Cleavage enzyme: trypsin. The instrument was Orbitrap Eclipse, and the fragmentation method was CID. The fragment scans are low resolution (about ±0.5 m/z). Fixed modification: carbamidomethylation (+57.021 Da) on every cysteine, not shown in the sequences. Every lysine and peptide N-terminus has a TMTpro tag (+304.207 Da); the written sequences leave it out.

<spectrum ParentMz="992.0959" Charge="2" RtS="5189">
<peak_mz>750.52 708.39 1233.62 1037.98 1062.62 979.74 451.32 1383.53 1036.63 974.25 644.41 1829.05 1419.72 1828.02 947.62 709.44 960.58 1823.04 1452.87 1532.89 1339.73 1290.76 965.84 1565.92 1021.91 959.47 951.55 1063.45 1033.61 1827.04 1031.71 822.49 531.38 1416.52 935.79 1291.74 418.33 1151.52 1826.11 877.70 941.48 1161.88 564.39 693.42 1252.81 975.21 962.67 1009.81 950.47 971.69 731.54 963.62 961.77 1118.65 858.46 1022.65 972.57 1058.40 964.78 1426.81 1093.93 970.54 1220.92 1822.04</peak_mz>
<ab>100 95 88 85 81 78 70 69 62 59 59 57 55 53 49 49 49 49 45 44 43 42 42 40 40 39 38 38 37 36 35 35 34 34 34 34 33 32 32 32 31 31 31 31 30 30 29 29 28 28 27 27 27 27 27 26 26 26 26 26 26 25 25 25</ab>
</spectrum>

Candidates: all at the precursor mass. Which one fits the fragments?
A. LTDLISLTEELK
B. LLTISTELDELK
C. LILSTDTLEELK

C = LILSTDTLEELK.

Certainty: very high, 99%
Fragment assignments: b(1) at 418.33, y(1) at 451.32, b(2) at 531.38, y(2) at 564.39, b(3) at 644.41, y(3) at 693.42, b(4) at 731.54, y(4) at 822.49, b(6) at 947.62, y(6) at 1036.63, y(7) at 1151.52, y(8) at 1252.81, b(9) at 1290.76, b(9) isotope at 1291.74, y(9) at 1339.73, b(10) at 1419.72, y(10) at 1452.87, b(11) at 1532.89, y(11) at 1565.92